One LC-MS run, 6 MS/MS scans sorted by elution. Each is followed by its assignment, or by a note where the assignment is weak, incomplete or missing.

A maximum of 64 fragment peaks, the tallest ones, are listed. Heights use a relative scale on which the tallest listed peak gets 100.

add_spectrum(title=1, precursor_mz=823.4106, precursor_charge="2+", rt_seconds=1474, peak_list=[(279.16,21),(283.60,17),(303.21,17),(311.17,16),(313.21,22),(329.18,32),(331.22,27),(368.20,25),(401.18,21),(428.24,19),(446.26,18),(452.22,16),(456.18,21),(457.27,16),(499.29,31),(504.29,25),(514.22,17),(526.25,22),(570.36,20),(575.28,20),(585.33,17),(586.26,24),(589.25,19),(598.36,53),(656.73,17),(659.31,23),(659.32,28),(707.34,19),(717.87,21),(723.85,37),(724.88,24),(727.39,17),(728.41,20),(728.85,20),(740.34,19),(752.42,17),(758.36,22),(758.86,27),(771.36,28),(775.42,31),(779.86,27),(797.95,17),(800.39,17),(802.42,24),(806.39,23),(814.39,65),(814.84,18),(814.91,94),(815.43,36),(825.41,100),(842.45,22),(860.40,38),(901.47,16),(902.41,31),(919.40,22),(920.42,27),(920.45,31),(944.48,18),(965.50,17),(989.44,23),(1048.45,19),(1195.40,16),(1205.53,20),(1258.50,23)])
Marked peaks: 311.17 b(3)-18 | 313.21 y(2)-18 | 329.18 b(3) | 331.22 y(2) | 401.18 int(EN[Deamidated]R) | 499.29 b(5) | 570.36 a(6) | 575.28 y(4) | 598.36 b(6) | 659.32 y(11)^2 | 727.39 b(7) | 758.36 y(13)-17^2 | 758.86 y(13)-17^2+i | 814.39 parent-18^2 | 814.91 parent-17^2 | 902.41 y(7)-17 | 919.40 y(7) | 1048.45 y(8)
Peptide call: LSQIGVENTEEN[Deamidated]RR
Reliability: 0.30
Lower-ranked matches: something unlisted (prob. 0.70)
Neutral mass: 1644.807 Da

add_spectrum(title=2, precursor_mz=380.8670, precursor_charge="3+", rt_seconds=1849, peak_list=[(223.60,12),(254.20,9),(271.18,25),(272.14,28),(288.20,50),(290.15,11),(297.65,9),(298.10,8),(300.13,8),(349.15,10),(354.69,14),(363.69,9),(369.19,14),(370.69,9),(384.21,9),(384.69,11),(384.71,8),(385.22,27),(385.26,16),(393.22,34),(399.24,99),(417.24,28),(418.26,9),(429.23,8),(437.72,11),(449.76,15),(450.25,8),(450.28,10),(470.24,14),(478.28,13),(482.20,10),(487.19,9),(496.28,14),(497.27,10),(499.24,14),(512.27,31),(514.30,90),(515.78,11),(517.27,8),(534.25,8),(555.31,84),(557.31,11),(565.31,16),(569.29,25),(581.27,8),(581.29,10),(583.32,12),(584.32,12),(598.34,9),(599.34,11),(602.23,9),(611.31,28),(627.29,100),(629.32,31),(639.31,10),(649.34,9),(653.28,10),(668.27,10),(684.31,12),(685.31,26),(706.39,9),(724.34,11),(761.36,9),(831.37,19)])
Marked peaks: 271.18 y(2)-17 | 288.20 y(2) | 369.19 int(RDP) | 384.21 y(6)-18^2 | 384.71 y(6)-17^2 | 393.22 y(6)^2 | 399.24 y(3)-18 | 417.24 y(3) | 449.76 y(7)^2 | 496.28 y(4)-18 | 497.27 y(4)-17 | 512.27 b(4) | 514.30 y(4) | 611.31 y(5)-18 | 627.29 b(5) | 629.32 y(5) | 724.34 b(6)
Peptide call: [Glu->pyro-Glu]-EMLRDPELR
Reliability: 0.75
Lower-ranked matches: something unlisted (prob. 0.25)
Neutral mass: 1139.579 Da

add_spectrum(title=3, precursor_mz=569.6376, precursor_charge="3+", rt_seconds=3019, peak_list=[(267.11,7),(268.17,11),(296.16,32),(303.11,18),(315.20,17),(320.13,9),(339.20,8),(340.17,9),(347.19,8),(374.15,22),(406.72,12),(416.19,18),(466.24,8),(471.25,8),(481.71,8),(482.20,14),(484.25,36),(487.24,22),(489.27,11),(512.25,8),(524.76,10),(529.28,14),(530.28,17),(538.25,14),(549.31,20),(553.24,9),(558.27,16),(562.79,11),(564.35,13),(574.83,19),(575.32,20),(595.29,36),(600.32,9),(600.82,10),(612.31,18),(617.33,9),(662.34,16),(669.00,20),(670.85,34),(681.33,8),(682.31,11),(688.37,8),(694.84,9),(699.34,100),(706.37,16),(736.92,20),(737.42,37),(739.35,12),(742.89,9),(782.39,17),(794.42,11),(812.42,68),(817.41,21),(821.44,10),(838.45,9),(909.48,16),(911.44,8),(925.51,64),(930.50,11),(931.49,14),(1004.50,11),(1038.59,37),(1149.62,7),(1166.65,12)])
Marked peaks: 268.17 a(3) | 296.16 b(3) | 303.11 int(C[Propionamide]Q) | 347.19 y(3) | 406.72 y(7)^2 | 416.19 int(C[Propionamide]QL) | 466.24 y(4)-18 | 471.25 y(12)^3 | 482.20 int(SQHE) | 484.25 y(4) | 487.24 int(AC[Propionamide]QL) | 529.28 int(C[Propionamide]QLL) | 574.83 y(10)-18^2 | 575.32 y(10)-17^2 | 595.29 y(5)-17 | 612.31 y(5) | 662.34 y(11)-17^2 | 670.85 y(11)^2 | 681.33 y(6)-18 | 682.31 y(6)-17 | 699.34 y(6) | 706.37 y(12)^2 | 782.39 b(7) | 794.42 y(7)-18 | 812.42 y(7) | 925.51 y(8) | 1038.59 y(9) | 1149.62 y(10)-17 | 1166.65 y(10)
Peptide call: [Glu->pyro-Glu]-ELAAC[Propionamide]QLLISQHEAK
Reliability: 0.70
Lower-ranked matches: something unlisted (prob. 0.30)
Neutral mass: 1705.891 Da

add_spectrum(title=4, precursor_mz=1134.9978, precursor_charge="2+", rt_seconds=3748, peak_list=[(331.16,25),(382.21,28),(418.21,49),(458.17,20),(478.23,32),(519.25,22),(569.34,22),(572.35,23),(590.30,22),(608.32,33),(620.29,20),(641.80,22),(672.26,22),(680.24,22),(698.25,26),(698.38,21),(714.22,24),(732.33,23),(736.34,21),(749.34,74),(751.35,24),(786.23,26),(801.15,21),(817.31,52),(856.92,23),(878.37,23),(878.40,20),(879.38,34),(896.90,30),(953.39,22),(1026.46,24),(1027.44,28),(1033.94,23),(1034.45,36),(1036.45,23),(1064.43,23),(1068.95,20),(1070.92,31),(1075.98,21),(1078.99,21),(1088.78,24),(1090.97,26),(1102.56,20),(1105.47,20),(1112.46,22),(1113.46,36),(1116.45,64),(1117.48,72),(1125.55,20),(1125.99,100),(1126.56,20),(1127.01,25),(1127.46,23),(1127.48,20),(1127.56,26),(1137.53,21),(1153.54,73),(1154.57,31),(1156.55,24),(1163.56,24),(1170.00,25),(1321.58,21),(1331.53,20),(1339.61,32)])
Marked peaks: 331.16 b(3) | 418.21 y(4) | 478.23 b(4) | 519.25 y(5) | 620.29 y(6) | 641.80 y(11)^2 | 698.25 b(6)-18 | 732.33 y(7)-17 | 749.34 y(7) | 817.31 b(7) | 878.37 y(8) | 1033.94 y(18)^2 | 1034.45 y(18)^2+i | 1075.98 y(19)-17^2 | 1116.45 b(10) | 1125.99 parent-18^2 | 1153.54 y(10) | 1321.58 y(12)-18 | 1339.61 y(12)
Peptide call: TTQFSC[Trioxidation]TLGEKFEETTADGR
Reliability: 0.85
Lower-ranked matches: something unlisted (prob. 0.15)
Elemental formula: C93H145N25O39S
Bond coverage: 12 of 19
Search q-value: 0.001
Protein: Fatty acid-binding protein 5 (FABP5, Q01469)
Protein's organism: Homo sapiens
Neutral mass: 2267.981 Da
Residues the ladder does not order: S5-T7, K11-F12, A17-R20

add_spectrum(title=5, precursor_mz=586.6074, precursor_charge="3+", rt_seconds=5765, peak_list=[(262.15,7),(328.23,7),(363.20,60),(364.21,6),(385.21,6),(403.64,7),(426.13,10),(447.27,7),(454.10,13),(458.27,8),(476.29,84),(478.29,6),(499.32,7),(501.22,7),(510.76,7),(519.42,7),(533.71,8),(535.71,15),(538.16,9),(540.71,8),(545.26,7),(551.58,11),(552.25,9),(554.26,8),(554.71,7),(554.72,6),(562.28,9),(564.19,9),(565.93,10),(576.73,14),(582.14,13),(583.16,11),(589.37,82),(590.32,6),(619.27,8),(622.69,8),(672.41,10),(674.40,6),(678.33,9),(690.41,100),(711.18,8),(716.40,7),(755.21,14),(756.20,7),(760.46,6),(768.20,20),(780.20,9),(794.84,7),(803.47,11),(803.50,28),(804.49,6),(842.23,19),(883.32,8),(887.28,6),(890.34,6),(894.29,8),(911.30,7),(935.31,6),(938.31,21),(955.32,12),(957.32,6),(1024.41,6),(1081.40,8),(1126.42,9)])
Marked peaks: 262.15 y(2) | 363.20 y(3) | 458.27 y(4)-18 | 476.29 y(4) | 589.37 y(5) | 672.41 y(6)-18 | 690.41 y(6) | 755.21 b(7) | 803.50 y(7) | 842.23 b(8) | 955.32 b(9)
Peptide call: GLGTDEESILTLLTSR with an iron(III) ion in place of three protons (+52.911 Da); the site is not settled
Reliability: 0.90
Protein: Annexin A5 (ANXA5, P08758)
Protein's organism: Homo sapiens
Neutral mass: 1756.800 Da

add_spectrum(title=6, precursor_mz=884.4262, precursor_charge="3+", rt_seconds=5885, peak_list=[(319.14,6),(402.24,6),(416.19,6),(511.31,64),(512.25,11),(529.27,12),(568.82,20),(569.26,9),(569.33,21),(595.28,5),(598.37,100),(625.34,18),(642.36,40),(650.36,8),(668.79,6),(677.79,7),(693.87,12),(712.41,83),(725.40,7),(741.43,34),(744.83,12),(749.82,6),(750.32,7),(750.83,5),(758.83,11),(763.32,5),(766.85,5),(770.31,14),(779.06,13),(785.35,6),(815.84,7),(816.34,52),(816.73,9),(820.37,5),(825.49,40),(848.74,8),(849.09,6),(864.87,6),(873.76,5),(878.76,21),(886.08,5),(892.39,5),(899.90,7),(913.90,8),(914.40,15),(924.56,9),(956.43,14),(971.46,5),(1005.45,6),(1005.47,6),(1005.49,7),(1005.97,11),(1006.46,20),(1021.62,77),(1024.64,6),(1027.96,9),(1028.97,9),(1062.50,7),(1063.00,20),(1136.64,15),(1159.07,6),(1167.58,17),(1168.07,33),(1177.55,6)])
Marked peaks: 319.14 b(3) | 402.24 y(3) | 416.19 b(4) | 511.31 y(9)^2 | 512.25 b(5)-17 | 529.27 b(5) | 568.82 y(10)^2 | 569.33 y(10)^2+i | 598.37 y(5) | 625.34 b(6)-17 | 642.36 b(6) | 650.36 y(11)^2 | 693.87 y(12)^2 | 712.41 y(6) | 741.43 b(7) | 825.49 y(7) | 878.76 parent-17^3 | 924.56 y(8) | 1005.45 y(17)^2 | 1021.62 y(9) | 1136.64 y(10)
Peptide call: FGNPLLVQDVESYDPVLNPVLNR with an iron(III) ion in place of three protons (+52.911 Da) (unlocalised)
Reliability: 0.90
Protein: Cytoplasmic dynein 1 heavy chain 1 (DYNC1H1, Q14204)
Protein's organism: Homo sapiens
Neutral mass: 2650.257 Da

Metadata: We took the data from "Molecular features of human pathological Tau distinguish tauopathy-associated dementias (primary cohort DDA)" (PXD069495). The sample is from Homo sapiens. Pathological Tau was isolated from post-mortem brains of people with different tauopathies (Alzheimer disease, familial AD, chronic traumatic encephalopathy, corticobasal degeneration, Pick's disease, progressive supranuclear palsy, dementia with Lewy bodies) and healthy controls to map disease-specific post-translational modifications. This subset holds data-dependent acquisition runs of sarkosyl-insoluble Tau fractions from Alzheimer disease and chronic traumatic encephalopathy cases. Recorded for this sample: material: cerebral cortex; clinical group: chronic traumatic encephalopathy; extract: sarkosyl-insoluble fraction. Peptides were generated by digestion with trypsin. MS used: timsTOF Pro.